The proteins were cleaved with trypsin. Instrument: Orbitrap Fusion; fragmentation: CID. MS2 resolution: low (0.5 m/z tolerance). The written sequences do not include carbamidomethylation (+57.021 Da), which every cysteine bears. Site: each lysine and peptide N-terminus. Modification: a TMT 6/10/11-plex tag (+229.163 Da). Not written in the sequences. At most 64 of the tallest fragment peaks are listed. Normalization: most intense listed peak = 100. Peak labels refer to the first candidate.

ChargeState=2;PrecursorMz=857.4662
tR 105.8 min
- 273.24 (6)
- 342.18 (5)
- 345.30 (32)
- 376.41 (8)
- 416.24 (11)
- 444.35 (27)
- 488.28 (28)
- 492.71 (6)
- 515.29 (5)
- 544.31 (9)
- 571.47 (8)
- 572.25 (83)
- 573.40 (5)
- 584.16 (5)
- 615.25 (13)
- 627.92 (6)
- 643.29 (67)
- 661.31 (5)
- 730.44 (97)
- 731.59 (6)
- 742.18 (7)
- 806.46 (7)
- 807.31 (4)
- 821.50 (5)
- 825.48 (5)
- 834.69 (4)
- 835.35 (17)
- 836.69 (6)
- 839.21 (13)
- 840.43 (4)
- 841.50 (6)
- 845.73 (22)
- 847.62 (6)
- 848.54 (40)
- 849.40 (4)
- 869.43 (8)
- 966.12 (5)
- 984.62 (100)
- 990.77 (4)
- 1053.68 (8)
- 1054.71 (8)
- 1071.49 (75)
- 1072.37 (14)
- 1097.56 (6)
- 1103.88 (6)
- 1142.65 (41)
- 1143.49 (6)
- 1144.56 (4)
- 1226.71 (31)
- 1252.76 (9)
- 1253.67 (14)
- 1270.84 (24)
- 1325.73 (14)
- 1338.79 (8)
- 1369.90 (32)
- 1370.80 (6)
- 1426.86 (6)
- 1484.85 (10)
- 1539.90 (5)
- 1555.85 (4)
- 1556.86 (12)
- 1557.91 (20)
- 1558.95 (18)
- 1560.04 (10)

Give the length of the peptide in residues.
13 residues long.

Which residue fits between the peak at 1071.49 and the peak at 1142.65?
They sit 71.16 apart, and that matches alanine (A) (residue mass 71.04).

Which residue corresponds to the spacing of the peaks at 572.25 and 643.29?
The residue matching the gap of 71.04 is alanine (A), residue mass 71.04.

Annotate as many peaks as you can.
[(345.30, "b1"), (416.24, "a2"), (444.35, "b2"), (488.28, "y4"), (544.31, "a3"), (572.25, "b3"), (573.40, "b3 13C"), (615.25, "a4"), (643.29, "b4"), (730.44, "y6"), (731.59, "y6 13C"), (841.50, "a6"), (845.73, "y7"), (848.54, "parent-H2O 2+"), (869.43, "b6"), (984.62, "b7"), (1053.68, "y9-H2O"), (1071.49, "y9"), (1072.37, "y9 13C"), (1097.56, "b8"), (1142.65, "y10"), (1143.49, "y10 13C"), (1226.71, "b9"), (1252.76, "y11-H2O"), (1253.67, "y11-NH3"), (1270.84, "y11"), (1325.73, "b10"), (1369.90, "y12"), (1370.80, "y12 13C"), (1426.86, "b11"), (1539.90, "b12")]

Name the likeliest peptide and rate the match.
* DVQAPEDLEVTLR (confident)

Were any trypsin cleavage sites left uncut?
It has none.

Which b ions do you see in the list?
b1, b2, b3, b4, b6, b7, b8, b9, b10, b11 and b12.

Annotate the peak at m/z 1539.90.
m/z 1539.90 = b12; the first 12 residues (DVQAPEDLEVTL), charge 1+.

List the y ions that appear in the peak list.
y4, y6, y7, y9, y10, y11 and y12.